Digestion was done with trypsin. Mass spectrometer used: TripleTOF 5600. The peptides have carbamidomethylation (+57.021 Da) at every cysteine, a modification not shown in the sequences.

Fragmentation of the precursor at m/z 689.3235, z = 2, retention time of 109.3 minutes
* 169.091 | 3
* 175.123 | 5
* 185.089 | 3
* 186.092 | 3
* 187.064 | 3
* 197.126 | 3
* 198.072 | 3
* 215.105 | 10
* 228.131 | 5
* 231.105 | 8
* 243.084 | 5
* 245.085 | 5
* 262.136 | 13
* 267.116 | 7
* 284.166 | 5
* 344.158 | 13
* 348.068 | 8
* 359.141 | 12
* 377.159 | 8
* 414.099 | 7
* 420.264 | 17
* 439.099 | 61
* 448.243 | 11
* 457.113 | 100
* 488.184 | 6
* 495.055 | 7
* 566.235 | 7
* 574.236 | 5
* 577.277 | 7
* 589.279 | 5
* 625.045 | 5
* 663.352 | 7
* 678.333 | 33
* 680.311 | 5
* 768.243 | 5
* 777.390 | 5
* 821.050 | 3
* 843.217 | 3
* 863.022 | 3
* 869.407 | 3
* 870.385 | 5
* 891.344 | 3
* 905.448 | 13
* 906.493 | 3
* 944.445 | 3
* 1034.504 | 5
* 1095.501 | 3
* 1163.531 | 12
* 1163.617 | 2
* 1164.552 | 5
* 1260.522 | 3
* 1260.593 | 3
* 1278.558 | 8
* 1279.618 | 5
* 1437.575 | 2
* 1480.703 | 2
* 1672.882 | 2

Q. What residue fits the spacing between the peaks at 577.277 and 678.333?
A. The interval measures 101.056 and matches threonine (T), residue mass 101.048.

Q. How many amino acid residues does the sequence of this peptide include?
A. The peptide is 12 residues long.

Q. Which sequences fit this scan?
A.
#1 VDEENITESVDK (99%)

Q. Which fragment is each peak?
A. 215.105 -> b2 | 262.136 -> y2 | 448.243 -> y4 | 577.277 -> y5 | 678.333 -> y6 | 680.311 -> parent-H2O^2 | 905.448 -> y8 | 1034.504 -> y9 | 1163.531 -> y10 | 1278.558 -> y11

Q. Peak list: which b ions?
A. b2.

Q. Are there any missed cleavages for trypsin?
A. Count: 0.